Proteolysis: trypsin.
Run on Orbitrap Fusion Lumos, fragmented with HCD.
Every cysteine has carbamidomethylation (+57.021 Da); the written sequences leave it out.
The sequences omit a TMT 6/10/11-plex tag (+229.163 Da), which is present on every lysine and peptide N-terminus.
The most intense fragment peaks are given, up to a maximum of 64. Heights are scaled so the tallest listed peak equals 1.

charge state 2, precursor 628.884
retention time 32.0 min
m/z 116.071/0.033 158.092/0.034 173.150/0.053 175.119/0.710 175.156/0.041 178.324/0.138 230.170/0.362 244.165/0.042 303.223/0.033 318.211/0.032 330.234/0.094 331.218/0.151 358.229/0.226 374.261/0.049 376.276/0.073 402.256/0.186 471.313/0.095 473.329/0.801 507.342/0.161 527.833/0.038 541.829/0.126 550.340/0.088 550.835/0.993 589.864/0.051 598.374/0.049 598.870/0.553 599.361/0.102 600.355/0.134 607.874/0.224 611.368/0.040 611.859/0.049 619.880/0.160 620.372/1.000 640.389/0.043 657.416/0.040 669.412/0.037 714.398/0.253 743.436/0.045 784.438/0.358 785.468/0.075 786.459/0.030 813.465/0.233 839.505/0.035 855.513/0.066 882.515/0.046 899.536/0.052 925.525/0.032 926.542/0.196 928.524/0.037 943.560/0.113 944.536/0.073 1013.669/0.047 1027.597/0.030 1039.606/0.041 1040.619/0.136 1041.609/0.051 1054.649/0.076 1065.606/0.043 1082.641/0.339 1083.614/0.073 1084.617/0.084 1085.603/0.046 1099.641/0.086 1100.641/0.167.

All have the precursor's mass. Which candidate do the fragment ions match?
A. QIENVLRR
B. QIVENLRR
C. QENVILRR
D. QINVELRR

QIENVLRR, listed as A.

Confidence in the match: confident
Interpreted peaks: 158.092 (y1-NH3) | 175.119 (y1) | 230.170 (whole tag) | 330.234 (a1) | 331.218 (y2) | 358.229 (b1) | 471.313 (b2) | 541.829 (b7^2) | 600.355 (b3) | 619.880 (precursor-H2O^2) | 620.372 (precursor-NH3^2) | 640.389 (y5-NH3) | 657.416 (y5) | 714.398 (b4) | 785.468 (a5) | 786.459 (y6) | 813.465 (b5) | 882.515 (y7-NH3) | 899.536 (y7) | 926.542 (b6) | 1054.649 (a7) | 1082.641 (b7)